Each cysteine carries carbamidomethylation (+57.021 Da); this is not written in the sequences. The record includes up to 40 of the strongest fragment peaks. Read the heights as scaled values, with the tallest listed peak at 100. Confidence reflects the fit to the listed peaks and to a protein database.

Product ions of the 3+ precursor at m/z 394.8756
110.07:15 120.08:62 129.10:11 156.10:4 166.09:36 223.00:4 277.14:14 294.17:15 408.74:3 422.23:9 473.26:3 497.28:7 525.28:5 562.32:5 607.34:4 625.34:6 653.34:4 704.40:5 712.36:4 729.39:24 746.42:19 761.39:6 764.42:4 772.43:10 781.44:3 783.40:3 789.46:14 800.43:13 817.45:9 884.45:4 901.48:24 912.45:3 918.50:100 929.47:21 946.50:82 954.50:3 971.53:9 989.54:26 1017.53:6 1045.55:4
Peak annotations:
- 110.07: Imm-H
- 120.08: Imm-F
- 166.09: y1
- 277.14: b2-17
- 294.17: b2
- 422.23: b3
- 525.28: int. PARAE
- 729.39: b6-17
- 746.42: b6
- 761.39: y7
- 789.46: a7
- 800.43: b7-17
- 817.45: b7
- 918.50: a8
- 929.47: b8-17
- 946.50: b8
- 989.54: a9
- 1017.53: b9
- 1045.55: y9
Suggested sequence: HRQPARAEAF, almost certain
Modified residues: none
Elemental formula: C51H79N19O14
Explained intensity: 80%
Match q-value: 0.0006
Species: Caenorhabditis elegans
Measured neutral mass: 1181.605 Da
Cleavage: one end was not made by the enzyme
Order taken from the database: P4-R6

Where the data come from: Sampled organism(s): Caenorhabditis elegans. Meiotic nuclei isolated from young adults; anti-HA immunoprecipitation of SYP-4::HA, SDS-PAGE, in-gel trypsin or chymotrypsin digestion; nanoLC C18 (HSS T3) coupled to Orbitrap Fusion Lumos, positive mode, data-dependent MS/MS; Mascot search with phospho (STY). Conditions of this sample: strain: syp-4::ha(ie29); gfp::cosa-1(meIs8); genotype: HA-tagged SYP-4, GFP-tagged COSA-1; material: meiotic nuclei from germline; time: young adult (48 hours after L1); medium: peptone-enriched nematode growth medium with E. coli OP50; treatment: bait: anti-HA antibody (SYP-4::HA); extract: anti-HA immunoprecipitation, in-gel digestion. The sample was digested using chymotrypsin.